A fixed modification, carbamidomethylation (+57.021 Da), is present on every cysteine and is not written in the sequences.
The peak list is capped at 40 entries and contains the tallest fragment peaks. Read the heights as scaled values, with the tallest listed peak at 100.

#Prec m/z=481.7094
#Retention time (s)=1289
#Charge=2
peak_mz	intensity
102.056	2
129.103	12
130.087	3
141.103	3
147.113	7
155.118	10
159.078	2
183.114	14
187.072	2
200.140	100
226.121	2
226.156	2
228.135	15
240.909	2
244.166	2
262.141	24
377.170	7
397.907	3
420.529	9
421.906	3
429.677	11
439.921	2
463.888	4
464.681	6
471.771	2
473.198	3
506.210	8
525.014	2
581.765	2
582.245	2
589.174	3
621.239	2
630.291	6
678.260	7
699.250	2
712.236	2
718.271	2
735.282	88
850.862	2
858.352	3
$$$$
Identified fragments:
147.113: y1 +K
262.141: y2 +D
377.170: y3 +D
506.210: y4 +E
621.239: y5 +D
678.260: y6 +G
735.282: y7 +G
228.135: b2 +NI
129.103: y1-H2O
130.087: y1-NH3
200.140: a2
473.198: precursor-NH3^2
102.056: immonium E
Call: NIGGDEDDK [0.99]
PTMs: none
Formula: C37H59N11O19
Theoretical neutral mass: 961.3989 Da
Precursor mass error: +5.6 ppm
Share of listed intensity explained: 73%
Bond coverage: 7 of 8
Organism: Homo sapiens
Residues whose order the peaks leave open: N1-I2

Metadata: The specimen is from Homo sapiens. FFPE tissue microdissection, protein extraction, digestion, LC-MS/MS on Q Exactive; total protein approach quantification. Sample details: material: colorectal tissue, microdissected cells (FFPE); clinical group: adenoma. Peptides were generated by digestion with trypsin. The spectra were recorded with HCD fragmentation.